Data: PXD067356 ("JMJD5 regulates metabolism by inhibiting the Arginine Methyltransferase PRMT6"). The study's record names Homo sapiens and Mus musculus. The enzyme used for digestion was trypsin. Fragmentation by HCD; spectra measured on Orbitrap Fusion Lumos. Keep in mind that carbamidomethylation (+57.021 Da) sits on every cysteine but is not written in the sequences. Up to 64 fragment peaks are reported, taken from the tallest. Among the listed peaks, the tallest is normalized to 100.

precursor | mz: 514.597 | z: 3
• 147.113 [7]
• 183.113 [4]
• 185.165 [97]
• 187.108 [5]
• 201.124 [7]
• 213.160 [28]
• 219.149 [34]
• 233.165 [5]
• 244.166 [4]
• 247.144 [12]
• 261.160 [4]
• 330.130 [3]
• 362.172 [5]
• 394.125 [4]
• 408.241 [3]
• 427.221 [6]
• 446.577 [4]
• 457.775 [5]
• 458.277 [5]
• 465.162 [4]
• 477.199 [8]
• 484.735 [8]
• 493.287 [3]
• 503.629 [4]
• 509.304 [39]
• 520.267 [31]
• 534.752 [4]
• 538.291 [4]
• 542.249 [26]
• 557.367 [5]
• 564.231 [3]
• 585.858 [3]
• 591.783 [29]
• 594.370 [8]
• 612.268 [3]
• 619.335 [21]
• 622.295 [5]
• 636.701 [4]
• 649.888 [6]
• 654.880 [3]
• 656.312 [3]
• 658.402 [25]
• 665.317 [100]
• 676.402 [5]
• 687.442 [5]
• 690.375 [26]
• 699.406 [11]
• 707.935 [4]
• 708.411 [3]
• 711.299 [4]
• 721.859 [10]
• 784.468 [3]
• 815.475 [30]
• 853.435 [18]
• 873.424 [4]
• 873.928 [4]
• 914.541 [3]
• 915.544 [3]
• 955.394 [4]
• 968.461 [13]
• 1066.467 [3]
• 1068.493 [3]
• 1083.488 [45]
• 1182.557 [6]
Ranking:
1) VIFVDDYAVGCRK, very strong
Modifications: only the fixed ones
Formula: C69H108N18O20S
Calculated monoisotopic mass: 1540.7708 Da
Share of listed intensity explained: 70%
Cleavages seen: 10 of 12
Observed mass: 1540.769 Da
Stretches of unproven order: G10-R12
Peaks accounted for: 147.113 [y1], 520.267 [y4], 619.335 [y5], 690.375 [y6], 853.435 [y7], 427.221 [y7++], 968.461 [y8], 484.735 [y8++], 1083.488 [y9], 542.249 [y9++], 1182.557 [y10], 591.783 [y10++], 665.317 [y11++], 721.859 [y12++], 213.160 [b2], 1066.467 [y9-NH3], 656.312 [y11-H2O++], 185.165 [a2], 219.149 [internal FV-CO], 233.165 [internal IF-CO], 247.144 [internal FV], 261.160 [internal IF], 330.130 [internal VDD], 362.172 [internal FVD], 394.125 [internal DDY], 465.162 [internal DDYA], 477.199 [internal FVDD]